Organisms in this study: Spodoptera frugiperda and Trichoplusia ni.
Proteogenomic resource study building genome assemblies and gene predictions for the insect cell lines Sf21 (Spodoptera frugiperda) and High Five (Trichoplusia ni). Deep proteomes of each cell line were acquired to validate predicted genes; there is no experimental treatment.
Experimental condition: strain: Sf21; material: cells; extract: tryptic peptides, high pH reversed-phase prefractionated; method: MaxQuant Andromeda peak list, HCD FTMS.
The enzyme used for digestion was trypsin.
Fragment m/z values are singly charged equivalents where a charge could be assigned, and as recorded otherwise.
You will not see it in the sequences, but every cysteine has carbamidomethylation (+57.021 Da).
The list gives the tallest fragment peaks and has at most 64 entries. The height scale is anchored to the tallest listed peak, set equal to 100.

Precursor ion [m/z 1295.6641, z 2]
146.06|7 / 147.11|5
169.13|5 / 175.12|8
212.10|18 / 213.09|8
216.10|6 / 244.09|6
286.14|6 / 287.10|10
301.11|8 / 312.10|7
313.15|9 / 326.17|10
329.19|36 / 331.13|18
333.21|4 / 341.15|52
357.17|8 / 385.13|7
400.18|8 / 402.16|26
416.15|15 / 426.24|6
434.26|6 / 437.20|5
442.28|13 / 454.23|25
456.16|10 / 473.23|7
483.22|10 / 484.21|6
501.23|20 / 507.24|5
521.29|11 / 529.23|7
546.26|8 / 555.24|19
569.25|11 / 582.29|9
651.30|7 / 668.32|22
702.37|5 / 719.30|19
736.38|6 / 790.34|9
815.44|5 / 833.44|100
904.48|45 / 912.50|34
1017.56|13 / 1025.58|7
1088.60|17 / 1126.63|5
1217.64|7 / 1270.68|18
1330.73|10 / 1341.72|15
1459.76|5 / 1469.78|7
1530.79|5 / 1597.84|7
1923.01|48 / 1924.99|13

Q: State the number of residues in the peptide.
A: The peptide is 24 residues long.

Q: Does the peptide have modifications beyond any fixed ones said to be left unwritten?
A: No, none to report.

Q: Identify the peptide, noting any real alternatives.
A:
1. VDPNEIPVEQQAGSTLPLMEIPGR - almost certain

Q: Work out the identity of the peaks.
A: [(175.12, "y1"), (329.19, "y3"), (442.28, "y4"), (702.37, "y6"), (815.44, "y7"), (912.50, "y8"), (1025.58, "y9"), (1126.63, "y10"), (1270.68, "y12"), (1341.72, "y13"), (1469.78, "y14"), (1597.84, "y15"), (1923.01, "y18"), (555.24, "b5"), (668.32, "b6"), (904.48, "y17-H2O 2+"), (651.30, "b6-NH3"), (216.10, "internal AGS"), (326.17, "internal PVE"), (341.15, "internal PNE"), (357.17, "internal NEI"), (454.23, "internal PNEI"), (582.29, "internal PVEQQ")]

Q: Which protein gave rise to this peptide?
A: Proton-coupled amino acid transporter-like protein CG1139 isoform X1 (LOC118268686, A0A9R0D3U9, Spodoptera frugiperda), residues 52 to 75 (shared; other genes: 2).

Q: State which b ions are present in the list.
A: b5 and b6.

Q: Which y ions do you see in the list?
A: y1, y3, y4, y6, y7, y8, y9, y10, y12, y13, y14, y15 and y18.